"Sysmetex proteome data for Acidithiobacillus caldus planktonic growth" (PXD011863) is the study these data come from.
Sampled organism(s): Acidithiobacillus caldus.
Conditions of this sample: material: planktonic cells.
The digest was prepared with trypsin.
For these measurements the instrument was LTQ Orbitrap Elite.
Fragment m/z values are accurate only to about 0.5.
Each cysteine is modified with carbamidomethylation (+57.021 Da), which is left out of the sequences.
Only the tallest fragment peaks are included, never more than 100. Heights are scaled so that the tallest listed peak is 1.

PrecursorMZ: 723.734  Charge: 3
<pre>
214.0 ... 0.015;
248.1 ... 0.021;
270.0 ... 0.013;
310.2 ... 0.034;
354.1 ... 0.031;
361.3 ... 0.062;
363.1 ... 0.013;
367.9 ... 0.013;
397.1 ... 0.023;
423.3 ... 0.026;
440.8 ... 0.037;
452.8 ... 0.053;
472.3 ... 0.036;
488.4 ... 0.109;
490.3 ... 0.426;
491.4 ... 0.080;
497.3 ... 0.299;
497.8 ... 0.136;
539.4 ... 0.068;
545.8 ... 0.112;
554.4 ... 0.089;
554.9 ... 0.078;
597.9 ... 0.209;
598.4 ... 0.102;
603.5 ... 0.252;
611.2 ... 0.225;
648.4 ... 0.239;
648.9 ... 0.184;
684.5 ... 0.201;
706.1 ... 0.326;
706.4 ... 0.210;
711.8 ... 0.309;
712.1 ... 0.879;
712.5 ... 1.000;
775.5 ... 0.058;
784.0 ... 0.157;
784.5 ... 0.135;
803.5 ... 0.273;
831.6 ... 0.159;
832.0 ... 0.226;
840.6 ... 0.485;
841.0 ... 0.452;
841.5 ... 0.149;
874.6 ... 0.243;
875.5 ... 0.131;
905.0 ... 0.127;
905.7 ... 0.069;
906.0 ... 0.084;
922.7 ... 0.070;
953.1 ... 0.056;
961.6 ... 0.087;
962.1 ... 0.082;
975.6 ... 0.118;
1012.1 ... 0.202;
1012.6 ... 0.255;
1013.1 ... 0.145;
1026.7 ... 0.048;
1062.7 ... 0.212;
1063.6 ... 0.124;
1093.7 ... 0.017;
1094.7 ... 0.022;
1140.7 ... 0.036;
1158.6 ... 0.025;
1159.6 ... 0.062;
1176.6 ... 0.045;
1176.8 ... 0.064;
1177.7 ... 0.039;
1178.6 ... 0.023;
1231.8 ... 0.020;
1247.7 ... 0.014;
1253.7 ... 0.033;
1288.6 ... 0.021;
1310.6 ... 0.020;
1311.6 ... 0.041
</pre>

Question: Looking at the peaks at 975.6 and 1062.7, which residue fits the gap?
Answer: For a gap of 87.1, the match is serine (S), with residue mass 87.0.

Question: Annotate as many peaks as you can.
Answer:
* 248.1 = y2
* 361.3 = y3
* 472.3 = y4-H2O
* 488.4 = y9²⁺ or b11-H2O²⁺
* 490.3 = y4
* 491.4 = y4 isotope
* 497.3 = b11²⁺
* 554.4 = b12²⁺
* 597.9 = b13²⁺
* 603.5 = y5
* 648.4 = b14²⁺
* 784.0 = b17²⁺
* 803.5 = y7
* 831.6 = b18-H2O²⁺
* 840.6 = b18²⁺
* 874.6 = y8
* 875.5 = y8 isotope
* 905.0 = b19²⁺
* 922.7 = b10
* 961.6 = b20²⁺
* 975.6 = y9
* 1012.1 = b21²⁺
* 1062.7 = y10
* 1063.6 = y10 isotope
* 1247.7 = y12

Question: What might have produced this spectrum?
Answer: GRIPVIAGTGANSTAEAIELTK - very high